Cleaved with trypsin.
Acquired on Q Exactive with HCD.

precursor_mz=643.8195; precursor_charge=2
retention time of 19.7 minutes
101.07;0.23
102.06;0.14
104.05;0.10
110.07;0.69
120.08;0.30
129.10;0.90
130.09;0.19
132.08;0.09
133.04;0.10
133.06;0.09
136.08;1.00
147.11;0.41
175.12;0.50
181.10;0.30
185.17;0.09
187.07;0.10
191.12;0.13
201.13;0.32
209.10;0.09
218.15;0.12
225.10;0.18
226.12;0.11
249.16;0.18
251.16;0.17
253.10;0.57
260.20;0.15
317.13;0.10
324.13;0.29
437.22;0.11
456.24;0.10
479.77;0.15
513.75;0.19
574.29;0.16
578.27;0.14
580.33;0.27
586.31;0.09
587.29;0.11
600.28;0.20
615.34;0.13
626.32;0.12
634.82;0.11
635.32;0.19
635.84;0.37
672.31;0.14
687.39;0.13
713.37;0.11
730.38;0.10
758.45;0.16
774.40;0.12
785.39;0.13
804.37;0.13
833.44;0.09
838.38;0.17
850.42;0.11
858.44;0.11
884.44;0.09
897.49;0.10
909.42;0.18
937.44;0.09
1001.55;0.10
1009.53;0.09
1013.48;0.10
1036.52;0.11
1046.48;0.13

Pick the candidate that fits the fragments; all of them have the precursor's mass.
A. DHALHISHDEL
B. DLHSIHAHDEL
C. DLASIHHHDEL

Chosen: A (DHALHISHDEL).

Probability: 0.99
Peak labels:
Imm-E 102.06
Imm-H 110.07
a(2) 225.10
b(2) 253.10
b(3) 324.13
b(4) 437.22
b(8)++ 456.24
b(9)++ 513.75
b(10)++ 578.27
y(10)++ 586.31
p-H2O++ 634.82
b(7) 774.40
y(7) 850.42